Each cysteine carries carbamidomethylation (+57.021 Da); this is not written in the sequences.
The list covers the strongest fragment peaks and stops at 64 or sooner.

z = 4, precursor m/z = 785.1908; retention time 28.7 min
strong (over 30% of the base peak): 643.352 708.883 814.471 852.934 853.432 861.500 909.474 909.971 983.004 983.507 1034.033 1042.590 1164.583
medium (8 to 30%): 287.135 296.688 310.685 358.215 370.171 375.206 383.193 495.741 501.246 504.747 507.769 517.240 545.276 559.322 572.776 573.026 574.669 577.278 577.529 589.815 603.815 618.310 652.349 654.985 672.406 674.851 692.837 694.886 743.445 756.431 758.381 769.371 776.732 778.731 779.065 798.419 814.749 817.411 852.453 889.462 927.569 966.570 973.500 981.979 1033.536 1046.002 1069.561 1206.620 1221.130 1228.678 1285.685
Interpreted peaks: 358.22 is y(6)^2+, 756.43 is y(14)^2+, 861.50 is y(16)^2+ +PI, 574.67 is y(16)^3+, 966.57 is y(18)^2+ +PI, 1069.56 is b(11), 1206.62 is b(12) +H, 603.82 is b(12)^2+, 708.88 is b(14)^2+ +PI
Interpretation: GLAVTRPDGTTHPIPITATPVVLDAAEIRR 60% / something unlisted 40%
Neutral mass: 3136.734 Da

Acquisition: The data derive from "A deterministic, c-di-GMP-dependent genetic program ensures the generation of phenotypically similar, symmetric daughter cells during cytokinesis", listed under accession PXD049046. Species of origin: Myxococcus xanthus. Sample conditions: material: cells; treatment: biotin 100 µM and cephalexin 35 µg/ml; time: 4 h; medium: 1% CTT liquid medium; extract: streptavidin enrichment of biotinylated proteins, on-bead tryptic digest. Digested with trypsin. How were the spectra acquired? On Orbitrap Exploris 480, using HCD.